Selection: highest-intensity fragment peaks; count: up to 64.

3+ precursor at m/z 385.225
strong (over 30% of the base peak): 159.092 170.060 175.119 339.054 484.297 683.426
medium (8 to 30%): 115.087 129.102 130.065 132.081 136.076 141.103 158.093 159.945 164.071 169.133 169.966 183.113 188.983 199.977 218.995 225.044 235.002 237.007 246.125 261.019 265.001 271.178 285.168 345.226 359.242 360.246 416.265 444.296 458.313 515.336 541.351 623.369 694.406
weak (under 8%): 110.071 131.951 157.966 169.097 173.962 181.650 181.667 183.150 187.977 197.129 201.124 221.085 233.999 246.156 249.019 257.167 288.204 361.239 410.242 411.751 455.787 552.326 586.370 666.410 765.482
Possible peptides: {"WGARPAVAAVR": 0.99}
PTMs: none
Elemental formula: C52H84N18O12
Explained intensity: 32%
Measured neutral mass: 1152.653 Da
Residues the ladder does not order: A3-R4, A9-V10
Peak identities: 158.09 [y1-NH3+] | 159.09 [immonium W] | 175.12 [y1+] | 257.17 [y2-NH3+] | 285.17 [internal-GAR] | 345.23 [y3+] | 410.24 [internal-PAVAA] | 411.75 [y8-NH3++] | 416.27 [y4+] | 455.79 [y9++] | 484.30 [y10++] | 515.34 [y5+] | 586.37 [y6+] | 683.43 [y7+]

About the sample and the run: The origin of the sample is Mycobacterium tuberculosis H37Rv. Digestion: trypsin. Tandem mass spectra were obtained on Orbitrap Eclipse.